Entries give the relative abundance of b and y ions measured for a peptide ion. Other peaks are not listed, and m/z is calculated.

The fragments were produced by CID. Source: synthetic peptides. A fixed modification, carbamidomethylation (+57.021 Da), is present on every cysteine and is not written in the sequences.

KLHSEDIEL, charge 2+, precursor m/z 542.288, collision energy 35
242.186 2 b_2
261.145 4 y_2
355.677 2 b_6++
374.229 2 y_3
379.245 7 b_3
412.219 11 b_7++
421.698 3 y_7++
466.277 1 b_4
476.740 100 b_8++
489.255 1 y_4
595.320 2 b_5
705.330 3 y_6
710.347 7 b_6
823.431 23 b_7
842.389 3 y_7
952.473 12 b_8

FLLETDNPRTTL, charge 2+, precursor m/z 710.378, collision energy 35
233.150 14 y_2
261.160 18 b_2
334.197 2 y_3
351.201 2 y_6++
374.244 10 b_3
459.238 4 y_8++
490.298 6 y_4
503.286 11 b_4
523.759 2 y_9++
543.783 3 b_9++
580.301 44 y_10++
587.351 51 y_5
594.306 3 b_10++
604.334 7 b_5
636.843 28 y_11++
644.830 68 b_11++
701.394 100 y_6
719.361 4 b_6
816.421 29 y_7
833.404 14 b_7
917.469 40 y_8
930.457 4 b_8
1046.511 33 y_9
1086.558 5 b_9
1159.595 23 y_10
1187.605 3 b_10

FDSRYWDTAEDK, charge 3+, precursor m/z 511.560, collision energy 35
262.140 7 y_2
263.103 14 b_2
282.137 2 y_5++
339.651 1 y_6++
350.135 1 b_3
391.182 3 y_3
428.193 13 b_6++
432.690 2 y_7++
462.219 11 y_4
485.706 13 b_7++
536.230 5 b_8++
563.267 19 y_5
571.749 2 b_9++
592.273 3 y_9++
636.270 100 b_10++
669.299 3 b_5
678.294 19 y_6
693.302 51 y_11++
855.378 3 b_6
864.373 2 y_7
970.405 2 b_7